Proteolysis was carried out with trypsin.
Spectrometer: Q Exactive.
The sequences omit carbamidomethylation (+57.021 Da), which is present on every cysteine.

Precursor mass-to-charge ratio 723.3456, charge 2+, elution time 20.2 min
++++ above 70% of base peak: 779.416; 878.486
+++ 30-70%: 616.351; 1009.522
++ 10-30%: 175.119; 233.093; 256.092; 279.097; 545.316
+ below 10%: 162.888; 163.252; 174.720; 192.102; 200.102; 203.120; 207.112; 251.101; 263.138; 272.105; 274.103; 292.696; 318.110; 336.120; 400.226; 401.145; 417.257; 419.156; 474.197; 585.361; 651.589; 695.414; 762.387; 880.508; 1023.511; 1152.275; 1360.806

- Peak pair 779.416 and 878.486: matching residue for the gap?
  Measured gap 99.070 versus residue mass 99.068: a match to valine (V).

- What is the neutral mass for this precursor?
  The value is 1444.677 Da, the product of (m/z − 1.00728) and 2.

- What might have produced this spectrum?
  YDGTMVYAQNKR
Probability correct: 99%

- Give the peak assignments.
  y6 = 779.416 | y7 = 878.486 | y8 = 1009.522 | y5 = 616.351 | y1 = 175.119 | b2 = 279.097 | y4 = 545.316 | int(DGT-H2O) = 256.092 | y6-NH3 = 762.387 | a2 = 251.101 | y3 = 417.257 | b4-H2O = 419.156 | b3 = 336.120 | int(DGT) = 274.103 | int(VY) = 263.138 | y3-NH3 = 400.226 | int(AQ) = 200.102 | b3-H2O = 318.110

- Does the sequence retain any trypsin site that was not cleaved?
  1, namely after K11.

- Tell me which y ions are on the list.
  y1, y3, y4, y5, y6, y7 and y8.